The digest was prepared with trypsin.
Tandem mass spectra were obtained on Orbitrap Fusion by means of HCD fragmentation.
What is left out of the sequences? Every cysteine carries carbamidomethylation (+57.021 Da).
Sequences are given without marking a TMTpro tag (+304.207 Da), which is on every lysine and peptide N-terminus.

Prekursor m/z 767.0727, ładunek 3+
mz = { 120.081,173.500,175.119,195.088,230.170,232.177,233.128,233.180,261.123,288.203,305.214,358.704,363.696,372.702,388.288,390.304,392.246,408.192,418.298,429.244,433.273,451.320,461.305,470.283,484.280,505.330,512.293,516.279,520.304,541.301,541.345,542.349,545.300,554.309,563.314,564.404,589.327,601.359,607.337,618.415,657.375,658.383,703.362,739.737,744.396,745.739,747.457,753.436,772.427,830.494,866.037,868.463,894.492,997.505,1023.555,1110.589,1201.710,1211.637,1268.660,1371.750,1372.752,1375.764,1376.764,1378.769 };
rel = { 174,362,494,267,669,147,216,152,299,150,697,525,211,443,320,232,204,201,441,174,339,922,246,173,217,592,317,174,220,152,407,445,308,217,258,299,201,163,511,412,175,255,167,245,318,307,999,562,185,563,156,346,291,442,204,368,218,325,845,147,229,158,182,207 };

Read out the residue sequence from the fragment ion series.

Precursor at m/z 767.0727 and 3+, hence neutral mass 2298.196 Da.

y series | from C-terminus | start H2O + H+ (19.018):
y1 175.119: +156.101 = R
y2 288.203: +113.084 = L/I
y4 512.293: +224.090 = a gap that could be H + S
y6 753.436: +241.143 = a gap that could be L/I + Q
y7 868.463: +115.027 = D
y8 997.505: +129.042 = E
y9 1110.589: +113.084 = L/I
y10 1211.637: +101.048 = T
y11 1268.660: +57.023 = G
The last y ion falls 1030.54 short of MH+, which corresponds to a gap (residues unknown)

b fragments, read from the N-terminus, starting with one proton (1.007):
b1 418.298: +417.291 = L/I with the terminal +304.21
b2 505.330: +87.032 = S
b3 618.415: +113.085 = L/I
b4 747.457: +129.042 = E
b5 894.492: +147.035 = M(+15.99)

Between the cleavages of b 894.492 and y 1268.660, by the precursor mass: 137.06 = H

Result: LSLEM[Oxidation]HGTLED{241.143}{224.090}LR, incomplete where a mass is shown. L = Leu or Ile.

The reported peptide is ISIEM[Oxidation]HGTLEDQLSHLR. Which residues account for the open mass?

Gap 241.143 -> QL (241.143)
Gap 224.090 -> SH (224.091)
Peptide mass: 2298.196 Da (calculated).

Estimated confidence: 99%
Labelled peaks:
- 175.12: y1
- 288.20: y2
- 305.21: tag ion
- 390.30: a1
- 418.30: b1
- 505.33: b2
- 512.29: y4
- 516.28: b6++
- 618.42: b3
- 703.36: y12++
- 745.74: precursor-CH4SO+++
- 747.46: b4
- 753.44: y6
- 830.49: b5-CH4SO
- 868.46: y7
- 894.49: b5
- 997.51: y8
- 1110.59: y9
- 1211.64: y10
- 1268.66: y11